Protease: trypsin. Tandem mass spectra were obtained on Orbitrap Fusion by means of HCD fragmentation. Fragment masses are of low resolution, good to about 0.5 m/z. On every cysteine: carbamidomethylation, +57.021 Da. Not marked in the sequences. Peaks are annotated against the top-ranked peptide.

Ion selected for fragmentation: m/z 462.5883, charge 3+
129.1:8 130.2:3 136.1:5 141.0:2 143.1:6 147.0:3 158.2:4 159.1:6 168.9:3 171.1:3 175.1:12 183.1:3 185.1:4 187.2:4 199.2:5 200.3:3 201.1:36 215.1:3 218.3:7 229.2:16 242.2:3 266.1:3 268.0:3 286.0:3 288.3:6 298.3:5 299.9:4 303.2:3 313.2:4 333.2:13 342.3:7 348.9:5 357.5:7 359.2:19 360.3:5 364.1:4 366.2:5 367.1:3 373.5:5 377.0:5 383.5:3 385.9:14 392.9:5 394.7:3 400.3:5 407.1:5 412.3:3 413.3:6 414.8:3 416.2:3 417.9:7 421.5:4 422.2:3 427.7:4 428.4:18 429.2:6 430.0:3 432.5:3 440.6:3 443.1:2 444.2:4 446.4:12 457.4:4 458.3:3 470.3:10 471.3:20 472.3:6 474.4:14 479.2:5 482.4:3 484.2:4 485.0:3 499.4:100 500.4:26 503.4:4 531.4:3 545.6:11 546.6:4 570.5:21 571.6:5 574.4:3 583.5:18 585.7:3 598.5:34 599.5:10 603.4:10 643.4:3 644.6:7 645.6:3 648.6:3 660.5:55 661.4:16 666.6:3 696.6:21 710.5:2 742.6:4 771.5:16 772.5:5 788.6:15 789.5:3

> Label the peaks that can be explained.
y1 175.1; y2 288.3; y3 359.2; y3 13C 360.3; y7-H2O 2+ 385.9; b4 428.4; y4 474.4; b5 499.4; b5 13C 500.4; b6 598.5; b6 13C 599.5; y5 603.4; y6 660.5; y6 13C 661.4; y7-NH3 771.5; y7-NH3 13C 772.5; y7 788.6; y7 13C 789.5

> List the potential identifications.
RTVAAVQGEDALR
Conf.: near certain

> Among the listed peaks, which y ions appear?
y1, y2, y3, y4, y5, y6 and y7.

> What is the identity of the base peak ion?
m/z 499.4: b5, the first 5 residues (RTVAA), charge 1+.

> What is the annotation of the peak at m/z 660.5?
That peak, m/z 660.5, is y6: the last 6 residues (GEDALR), charge 1+.

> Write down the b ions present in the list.
b4, b5 and b6.